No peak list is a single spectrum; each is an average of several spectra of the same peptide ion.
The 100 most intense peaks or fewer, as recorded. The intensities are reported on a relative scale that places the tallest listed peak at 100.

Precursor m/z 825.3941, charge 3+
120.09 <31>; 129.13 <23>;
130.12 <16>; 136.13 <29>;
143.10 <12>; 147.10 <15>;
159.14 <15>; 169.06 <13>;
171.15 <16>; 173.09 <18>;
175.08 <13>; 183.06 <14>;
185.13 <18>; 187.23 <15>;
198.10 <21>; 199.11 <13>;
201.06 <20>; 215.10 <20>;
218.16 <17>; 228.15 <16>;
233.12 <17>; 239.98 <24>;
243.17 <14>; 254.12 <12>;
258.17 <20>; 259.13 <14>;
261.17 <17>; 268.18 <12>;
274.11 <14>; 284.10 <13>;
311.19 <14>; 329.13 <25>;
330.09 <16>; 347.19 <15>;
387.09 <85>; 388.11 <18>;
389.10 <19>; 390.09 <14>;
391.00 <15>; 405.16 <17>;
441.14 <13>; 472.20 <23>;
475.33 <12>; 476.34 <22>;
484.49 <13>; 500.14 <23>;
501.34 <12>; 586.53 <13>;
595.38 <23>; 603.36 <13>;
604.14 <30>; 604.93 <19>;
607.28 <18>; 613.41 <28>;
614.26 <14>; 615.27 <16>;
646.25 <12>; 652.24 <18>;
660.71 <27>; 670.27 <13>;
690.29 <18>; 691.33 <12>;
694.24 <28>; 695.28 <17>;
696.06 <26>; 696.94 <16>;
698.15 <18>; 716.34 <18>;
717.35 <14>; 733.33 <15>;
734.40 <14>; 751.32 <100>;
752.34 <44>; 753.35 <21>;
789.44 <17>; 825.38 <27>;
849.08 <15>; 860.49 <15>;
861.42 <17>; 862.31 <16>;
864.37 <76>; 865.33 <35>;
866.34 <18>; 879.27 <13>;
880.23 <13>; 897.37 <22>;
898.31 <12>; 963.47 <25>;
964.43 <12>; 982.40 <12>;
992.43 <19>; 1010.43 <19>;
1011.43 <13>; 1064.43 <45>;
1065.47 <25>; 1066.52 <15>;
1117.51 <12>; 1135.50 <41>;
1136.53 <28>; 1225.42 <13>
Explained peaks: 136.13 (Imm-Y), 147.10 (y1), 201.06 (y2-NH3), 218.16 (y2), 258.17 (b2), 329.13 (y3-H2O), 347.19 (y3), 387.09 (b3-H2O), 405.16 (b3), 476.34 (y4), 500.14 (b4-H2O), 607.28 (y5), 670.27 (b11 2+), 694.24 (y6), 695.28 (y6 13C), 733.33 (y14 2+ or y7-H2O), 751.32 (y7), 752.34 (y7 13C), 789.44 (y15 2+), 864.37 (y8), 865.33 (y8 13C), 879.27 (b7-H2O), 897.37 (b7), 898.31 (b7 13C), 963.47 (y9), 964.43 (y9 13C), 982.40 (a8), 992.43 (b8-H2O), 1010.43 (b8), 1011.43 (b8 13C), 1064.43 (y10 or b19 2+), 1135.50 (y11), 1136.53 (y11 13C)
Candidates, best first:
1. EQM(+15.99)IDTYLN(+0.98)TLATVLGSMEEAK - 0.99
Mods: oxidation on M3 and deamidation on N9
Chemical formula: C105H172N24O40S2
Theoretical neutral mass: 2473.1604 Da
Stretches of unproven order: E1-Q2, I4-Y7, N9-L11, A12-T13

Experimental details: The sample derives from Zea mays. Fragmentation technique: HCD. Expect fragment mass errors of up to 0.5 m/z.